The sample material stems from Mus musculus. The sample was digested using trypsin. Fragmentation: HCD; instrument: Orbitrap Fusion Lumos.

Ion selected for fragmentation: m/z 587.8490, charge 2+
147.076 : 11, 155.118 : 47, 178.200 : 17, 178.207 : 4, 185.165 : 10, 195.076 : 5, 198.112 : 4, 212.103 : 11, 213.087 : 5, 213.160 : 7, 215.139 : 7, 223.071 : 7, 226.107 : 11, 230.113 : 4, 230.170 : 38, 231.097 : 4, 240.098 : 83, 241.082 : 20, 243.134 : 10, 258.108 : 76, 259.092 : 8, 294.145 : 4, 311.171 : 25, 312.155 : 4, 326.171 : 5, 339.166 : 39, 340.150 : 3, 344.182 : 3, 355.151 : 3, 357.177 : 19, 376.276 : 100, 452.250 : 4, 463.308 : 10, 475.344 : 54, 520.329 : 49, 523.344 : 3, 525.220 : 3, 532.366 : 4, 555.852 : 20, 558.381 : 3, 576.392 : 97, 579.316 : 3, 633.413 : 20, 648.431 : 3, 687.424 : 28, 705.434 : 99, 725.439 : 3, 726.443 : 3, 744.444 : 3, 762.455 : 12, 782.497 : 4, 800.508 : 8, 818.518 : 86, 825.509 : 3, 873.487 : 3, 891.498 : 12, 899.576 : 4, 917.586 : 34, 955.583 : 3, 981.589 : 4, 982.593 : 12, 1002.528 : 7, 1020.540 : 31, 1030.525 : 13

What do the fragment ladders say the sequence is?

The precursor m/z of 587.8490 at charge 2+ translates to a neutral mass of 1173.683 Da.

y ladder as read from the C-terminus, with water plus a proton (19.018) as the base:
y1 376.276: +357.258 = K(+229.16)
y2 475.344: +99.068 = V
y3 576.392: +101.048 = T
y4 705.434: +129.042 = E
y5 818.518: +113.084 = L/I
y6 917.586: +99.068 = V
Spacing between the final y ion and MH+: 257.10 = a gap that fits A + W, or E + Q (order open)

b series, N-terminal residue first, counted from a proton (1.007):
b2 258.108: +257.101 = a gap that fits A + W, or C(+57.02) + P, or E + Q (order open)
b3 357.177: +99.069 = V

That gives [257.101 Da]VLETVK[TMT6plex]; these steps do not settle the rest. L = Leu or Ile.

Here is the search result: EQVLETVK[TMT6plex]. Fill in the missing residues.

EQ accounts for the 257.101 gap (calc. 257.101).
The peptide's calculated mass is 1173.681 Da.

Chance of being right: 99%
Fragment matches:
int. VL-CO: 185.165
int. ET-H2O: 213.087
int. VL: 213.160
int. LE-CO: 215.139
a2: 230.113
intact tag: 230.170
int. ET: 231.097
b2-H2O: 240.098
b2-NH3: 241.082
int. LE: 243.134
b2: 258.108
int. LET-H2O: 326.171
b3-H2O: 339.166
b3-NH3: 340.150
int. LET: 344.182
b3: 357.177
y1: 376.276
b4-H2O: 452.250
y2: 475.344
y3-H2O: 558.381
y3: 576.392
y4-H2O: 687.424
y4: 705.434
y5-H2O: 800.508
y5: 818.518
y6-H2O: 899.576
y6: 917.586